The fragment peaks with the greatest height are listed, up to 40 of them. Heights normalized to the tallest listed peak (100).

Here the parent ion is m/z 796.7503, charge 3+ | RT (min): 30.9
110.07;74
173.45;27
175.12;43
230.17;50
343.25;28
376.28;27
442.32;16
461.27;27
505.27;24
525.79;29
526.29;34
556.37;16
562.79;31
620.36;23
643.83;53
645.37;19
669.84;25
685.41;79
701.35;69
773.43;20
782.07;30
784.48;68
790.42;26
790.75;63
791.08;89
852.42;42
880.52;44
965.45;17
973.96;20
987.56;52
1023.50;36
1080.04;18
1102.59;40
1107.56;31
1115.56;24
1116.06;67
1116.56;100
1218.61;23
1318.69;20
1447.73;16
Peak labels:
175.12	y1
645.37	y5
773.43	y6
987.56	y8
562.79	y9(2+)
669.84	y11(2+)
852.42	y14(2+)
973.96	y16(2+)
1023.50	y17(2+)
343.25	b1
442.32	b2
556.37	b3
685.41	b4
784.48	b5
461.27	b6(2+)
525.79	b7(2+)
701.35	b10(2+)
1107.56	b17(2+)
965.45	y16-17(2+)
791.08	p-17(3+)
110.07	immonium H
230.17	intact tag
526.29	b7(2+) isotope
Interpretation: [+229.1629]-LVNEVHEVDDTIQTLQQR with a sodium ion in place of a proton (+21.982 Da) (unlocalised) [strong]
Species: Homo sapiens

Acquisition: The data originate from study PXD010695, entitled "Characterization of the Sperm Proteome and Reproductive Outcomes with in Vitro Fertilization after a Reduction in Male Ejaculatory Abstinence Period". Sampled organism(s): Homo sapiens. Recorded for this sample: material: sperm from semen; clinical group: normal. Digest: trypsin. Fragmentation: HCD; instrument: Orbitrap Fusion.